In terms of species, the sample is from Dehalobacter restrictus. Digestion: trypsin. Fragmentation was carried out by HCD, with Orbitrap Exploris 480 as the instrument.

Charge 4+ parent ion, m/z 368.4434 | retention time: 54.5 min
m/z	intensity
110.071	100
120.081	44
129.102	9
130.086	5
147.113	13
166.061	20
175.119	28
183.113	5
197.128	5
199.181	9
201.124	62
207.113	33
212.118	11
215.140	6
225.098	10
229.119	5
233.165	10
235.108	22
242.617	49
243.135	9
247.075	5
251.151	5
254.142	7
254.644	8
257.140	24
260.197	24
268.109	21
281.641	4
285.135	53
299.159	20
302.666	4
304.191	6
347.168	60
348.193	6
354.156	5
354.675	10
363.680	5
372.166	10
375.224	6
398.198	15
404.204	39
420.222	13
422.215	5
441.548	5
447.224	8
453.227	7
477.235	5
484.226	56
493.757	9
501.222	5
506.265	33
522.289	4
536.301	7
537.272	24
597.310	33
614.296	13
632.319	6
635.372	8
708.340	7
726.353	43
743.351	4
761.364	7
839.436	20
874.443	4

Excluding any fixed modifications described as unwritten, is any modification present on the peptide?
The answer is no.

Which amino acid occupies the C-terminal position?
R, that is, arginine.

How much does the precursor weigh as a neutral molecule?
Mass (neutral) 1469.744 Da, computed as (m/z − 1.00728) × 4.

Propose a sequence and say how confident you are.
IFHSFIELHGDR (99%)

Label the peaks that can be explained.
[(110.071, "immonium H"), (120.081, "immonium F"), (175.119, "y1+"), (207.113, "SF-CO internal"), (215.140, "IE-CO internal"), (225.098, "HS internal"), (233.165, "a2+"), (235.108, "SF internal"), (242.617, "y4++"), (243.135, "IE internal"), (251.151, "LH internal"), (257.140, "FH-CO internal"), (285.135, "FH internal"), (299.159, "y5++"), (347.168, "y3+"), (348.193, "SFI internal"), (354.156, "FHS-H2O internal"), (354.675, "y6-H2O++"), (363.680, "y6++"), (372.166, "FHS internal"), (404.204, "y10+++"), (420.222, "y7++"), (453.227, "y11+++"), (477.235, "SFIE internal"), (484.226, "y4+"), (493.757, "y8++"), (537.272, "y9++"), (597.310, "y5+"), (632.319, "b5+"), (708.340, "y6-H2O+"), (726.353, "y6+"), (839.436, "y7+"), (874.443, "b7+")]

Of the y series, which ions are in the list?
y1, y3, y4, y5, y6, y7, y8, y9, y10 and y11.

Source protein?
Acetyl-coenzyme A carboxylase carboxyl transferase subunit alpha (accA, A0A857DM99), residues 75 to 86.

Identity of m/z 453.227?
For m/z 453.227, the assignment is y11+++: the last 11 residues (FHSFIELHGDR), charge 3+.

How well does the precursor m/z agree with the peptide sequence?
Expected m/z 368.4427; deviation +2.0 ppm.